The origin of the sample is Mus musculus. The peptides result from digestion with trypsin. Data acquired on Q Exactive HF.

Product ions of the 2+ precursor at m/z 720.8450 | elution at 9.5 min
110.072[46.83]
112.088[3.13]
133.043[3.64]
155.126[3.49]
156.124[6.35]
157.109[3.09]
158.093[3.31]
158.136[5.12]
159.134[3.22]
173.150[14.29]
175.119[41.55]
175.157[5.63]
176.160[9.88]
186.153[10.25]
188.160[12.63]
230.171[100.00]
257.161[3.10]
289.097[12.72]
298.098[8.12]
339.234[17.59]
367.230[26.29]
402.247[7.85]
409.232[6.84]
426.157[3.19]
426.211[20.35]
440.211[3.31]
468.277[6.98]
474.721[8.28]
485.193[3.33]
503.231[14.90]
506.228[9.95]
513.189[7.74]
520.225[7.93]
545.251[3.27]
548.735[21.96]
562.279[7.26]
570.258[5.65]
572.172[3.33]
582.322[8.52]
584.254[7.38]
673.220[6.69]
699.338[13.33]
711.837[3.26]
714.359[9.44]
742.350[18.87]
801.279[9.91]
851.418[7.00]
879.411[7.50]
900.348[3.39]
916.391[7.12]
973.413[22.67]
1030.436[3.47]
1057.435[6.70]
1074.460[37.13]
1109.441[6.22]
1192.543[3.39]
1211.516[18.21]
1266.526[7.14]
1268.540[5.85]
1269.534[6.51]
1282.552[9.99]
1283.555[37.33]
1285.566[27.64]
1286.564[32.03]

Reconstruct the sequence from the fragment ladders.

Precursor m/z = 720.8450, charge = 2+, neutral mass = 1439.675 Da.

y-ion ladder, read starting at the C-terminus, from H2O plus a proton (19.018):
y1 175.119: +156.101 = R
y 402.247: +227.128 = a gap, perhaps A + R, or L/I + N, or Q + V
y 562.279: +160.032 = C(+57.02)
y 699.338: +137.059 = H
y 916.391: +217.053 = a gap, perhaps C(+57.02) + G
y 973.413: +57.022 = G
y 1074.460: +101.047 = T
Last y -> MH+ (whole peptide): 366.22 = H with the terminal +229.16

Beginning at a proton (1.007), read the b ions from the N-terminus:
b1 367.230: +366.223 = H with the terminal +229.16
b2 468.277: +101.047 = T
b 582.322: +114.045 = maybe N, or G + G
b 742.350: +160.028 = C(+57.02)
b 879.411: +137.061 = H

Joining the ladders at b 582.322 and y 916.391: 57.02 = G

Putting the steps together: [TMT6plex]-HTGGC[Carbamidomethyl]HC[Carbamidomethyl]<227.128>R. This is not a full sequence.

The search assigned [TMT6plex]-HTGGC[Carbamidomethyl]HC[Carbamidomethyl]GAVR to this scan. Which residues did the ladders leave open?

GAV accounts for the 227.128 gap (calc. 227.127).
The peptide's calculated mass is 1439.671 Da.

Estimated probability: 0.99
Annotated peaks: 175.119 [y1]; 402.247 [y4]; 562.279 [y5]; 699.338 [y6]; 916.391 [y8]; 973.413 [y9]; 1074.460 [y10]; 367.230 [b1]; 468.277 [b2]; 582.322 [b4]; 742.350 [b5]; 879.411 [b6]; 440.211 [b6++]; 520.225 [b7++]; 548.735 [b8++]; 584.254 [b9++]; 157.109 [y1-H2O]; 158.093 [y1-NH3]; 257.161 [y2-NH3]; 545.251 [y5-NH3]; 1057.435 [y10-NH3]; 339.234 [a1]; 714.359 [a5]; 851.418 [a6]; 711.837 [precursor-H2O++]; 289.097 [internal C[Carbamidomethyl]GA]; 298.098 [internal C[Carbamidomethyl]H]; 426.157 [internal HC[Carbamidomethyl]GA]; 110.072 [immonium H]; 112.088 [immonium R-NH3]; 133.043 [immonium C(cam)]; 230.171 [cleaved tag]